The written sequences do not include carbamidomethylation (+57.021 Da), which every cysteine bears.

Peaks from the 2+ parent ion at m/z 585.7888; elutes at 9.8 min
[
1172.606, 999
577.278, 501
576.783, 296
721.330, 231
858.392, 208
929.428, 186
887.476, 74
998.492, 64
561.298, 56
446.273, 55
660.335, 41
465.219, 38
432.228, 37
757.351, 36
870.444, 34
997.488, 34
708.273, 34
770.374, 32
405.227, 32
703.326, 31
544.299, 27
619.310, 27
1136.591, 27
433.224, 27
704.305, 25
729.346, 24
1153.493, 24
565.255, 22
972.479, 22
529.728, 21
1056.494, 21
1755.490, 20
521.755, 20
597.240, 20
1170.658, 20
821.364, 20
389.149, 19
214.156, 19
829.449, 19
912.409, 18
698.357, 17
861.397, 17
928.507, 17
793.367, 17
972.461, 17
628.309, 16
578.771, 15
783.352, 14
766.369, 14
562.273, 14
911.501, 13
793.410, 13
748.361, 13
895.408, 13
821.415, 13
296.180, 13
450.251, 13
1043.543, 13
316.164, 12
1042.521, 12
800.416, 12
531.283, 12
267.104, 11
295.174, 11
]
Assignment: QIAHCDIASR (moderate); or QIAHCDLASR (very weak)
I/L variants: identical fragment masses.
Peaks accounted for (first sequence): prec-NH3^2 at 577.278; prec-H2O^2 at 576.783; y6 at 721.330; y7 at 858.392; y8 at 929.428; y5 at 561.298; y4 at 446.273; y8^2 at 465.219; b4-H2O at 432.228; b6-NH3 at 708.273; y6-H2O at 703.326; b4-NH3 at 433.224; y6-NH3 at 704.305; y9^2 at 521.755; b7-NH3 at 821.364; CDI internal at 389.149; a2 at 214.156; y8-NH3 at 912.409; b4 at 450.251; y3-NH3 at 316.164; y9 at 1042.521; b3-H2O at 295.174

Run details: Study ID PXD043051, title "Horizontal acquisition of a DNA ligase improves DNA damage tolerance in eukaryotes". The sample was prepared from Adineta vaga. The sample: material: whole animal soluble protein extract. Proteolysis was carried out with trypsin. The instrument in this experiment was timsTOF Pro.